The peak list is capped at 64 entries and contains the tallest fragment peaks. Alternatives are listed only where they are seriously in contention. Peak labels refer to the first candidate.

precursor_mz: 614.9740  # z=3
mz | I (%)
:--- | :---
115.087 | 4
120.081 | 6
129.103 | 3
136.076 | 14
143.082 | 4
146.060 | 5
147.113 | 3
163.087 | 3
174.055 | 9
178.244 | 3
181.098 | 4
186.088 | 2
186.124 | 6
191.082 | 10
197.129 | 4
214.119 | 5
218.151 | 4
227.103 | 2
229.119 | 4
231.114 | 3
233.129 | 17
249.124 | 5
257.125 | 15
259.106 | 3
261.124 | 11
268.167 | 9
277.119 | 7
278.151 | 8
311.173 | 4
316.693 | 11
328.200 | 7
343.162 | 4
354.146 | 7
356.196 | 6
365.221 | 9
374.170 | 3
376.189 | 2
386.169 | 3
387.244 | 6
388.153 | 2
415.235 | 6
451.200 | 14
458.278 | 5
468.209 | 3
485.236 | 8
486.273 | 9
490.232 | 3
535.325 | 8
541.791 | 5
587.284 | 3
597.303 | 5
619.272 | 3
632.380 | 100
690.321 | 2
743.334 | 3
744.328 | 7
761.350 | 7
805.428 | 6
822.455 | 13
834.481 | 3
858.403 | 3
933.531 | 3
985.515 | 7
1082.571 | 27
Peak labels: 147.113: y1 +K; 218.151: y2 +A; 365.221: y3 +F; 535.325: y5 +GL; 268.167: y5++; 632.380: y6 +P; 316.693: y6++; 822.455: y7 +W(kyn); 985.515: y8 +Y; 1082.571: y9 +P; 541.791: y9++; 143.082: b2 +AA; 257.125: b3 +N; 356.196: b4 +V; 485.236: b5 +E; 761.350: b7 +FE; 858.403: b8 +P; 129.103: y1-H2O; 805.428: y7-NH3; 597.303: y10-H2O++; 468.209: b5-NH3; 743.334: b7-H2O; 744.328: b7-NH3; 115.087: a2; 328.200: a4; 186.088: AN internal; 186.124: NV-CO internal; 214.119: NV internal; 227.103: EP internal; 229.119: VE internal; 233.129: PY-CO internal; 249.124: EF-CO internal; 261.124: PY internal; 277.119: EF internal; 343.162: NVE internal; 354.146: YW(kyn) internal; 374.170: FEP internal; 376.189: VEF internal; 415.235: PGLF internal; 451.200: PYW(kyn) internal; 486.273: PGLFA internal; 490.232: NVEF internal; 120.081: imm. F; 136.076: imm. Y
Shortlist: {"AANVEFEPYW(kyn)PGLFAK": "probable, 90%"}
Chemical formula: C89H123N19O24
Share of listed intensity explained: 82%
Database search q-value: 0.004
Species: Caenorhabditis elegans

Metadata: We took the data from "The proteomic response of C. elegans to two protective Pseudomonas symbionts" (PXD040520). The biological source of the sample is Caenorhabditis elegans. Recorded for this sample: material: whole body; genotype: wild type; treatment: Escherichia coli OP50 (control); time: 12 h post L4 (young adult); medium: peptone-free medium plates. Cleavage enzyme: trypsin. Data were collected with HCD fragmentation on Orbitrap Fusion Lumos.